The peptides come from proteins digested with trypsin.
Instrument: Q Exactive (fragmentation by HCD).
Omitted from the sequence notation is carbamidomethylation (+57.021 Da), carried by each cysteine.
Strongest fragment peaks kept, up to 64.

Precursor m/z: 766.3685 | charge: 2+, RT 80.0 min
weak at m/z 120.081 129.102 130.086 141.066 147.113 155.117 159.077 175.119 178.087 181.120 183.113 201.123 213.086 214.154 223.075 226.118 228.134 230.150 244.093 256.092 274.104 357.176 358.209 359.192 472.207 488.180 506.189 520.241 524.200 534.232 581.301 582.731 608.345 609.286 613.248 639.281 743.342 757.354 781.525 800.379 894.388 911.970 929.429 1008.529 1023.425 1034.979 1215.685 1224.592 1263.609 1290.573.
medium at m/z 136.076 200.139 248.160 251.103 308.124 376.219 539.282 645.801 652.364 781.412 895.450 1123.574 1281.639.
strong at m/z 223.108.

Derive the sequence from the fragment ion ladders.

Converting the precursor at m/z 766.3685 (2+) to neutral mass gives 1530.722 Da.

y series, C-terminal residue first, counted from water plus a proton (19.018):
y1 147.113: +128.095 = K
y2 248.160: +101.047 = T
y3 376.219: +128.059 = Q
y4 539.282: +163.063 = Y
y5 652.364: +113.082 = L/I
y6 781.412: +129.048 = E
y7 895.450: +114.038 = N
y8 1008.529: +113.079 = L/I
y9 1123.574: +115.045 = D
y11 1281.639: +158.065 = a gap that fits A + S, or G + T (order open)
What remains between the final y ion and the whole peptide (MH+)? 250.09 = a gap that fits S + Y (order open)

b series, N-terminal end first, starting from the mass of a proton (1.007):
b2 251.103: +250.096 = a gap that fits S + Y (order open)
b3 308.124: +57.021 = G
b5 524.200: +216.076 = a gap that fits D + T, or E + S (order open)

Across the two ladders, b 308.124 to the complement of y 1123.574: 101.04 = T

Partial sequence: [gap 250.096]GTDLNELYQTK. L = Leu or Ile.

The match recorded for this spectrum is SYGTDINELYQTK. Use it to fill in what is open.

250.096 = SY (calculated 250.095)
The whole peptide comes to 1530.720 Da, against 1530.722 measured.

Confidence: almost certain, 99%
Ion assignments: y1 = 147.113 | y2 = 248.160 | y3 = 376.219 | y4 = 539.282 | y5 = 652.364 | y6 = 781.412 | y7 = 895.450 | y8 = 1008.529 | y9 = 1123.574 | y11 = 1281.639 | b2 = 251.103 | b3 = 308.124 | b5 = 524.200 | y1-H2O = 129.102 | y1-NH3 = 130.086 | y2-H2O = 230.150 | y3-H2O = 358.209 | y3-NH3 = 359.192 | y11-H2O = 1263.609 | b5-H2O = 506.189 | a2 = 223.108 | p-H2O(2+) = 757.354 | internal GT-H2O = 141.066 | internal GT = 159.077 | internal IN-CO = 200.139 | internal IN = 228.134 | internal NE = 244.093 | internal GTD-H2O = 256.092 | internal GTD = 274.104 | internal INE = 357.176 | internal DINE = 472.207 | internal NELY = 520.241 | imm(Y) = 136.076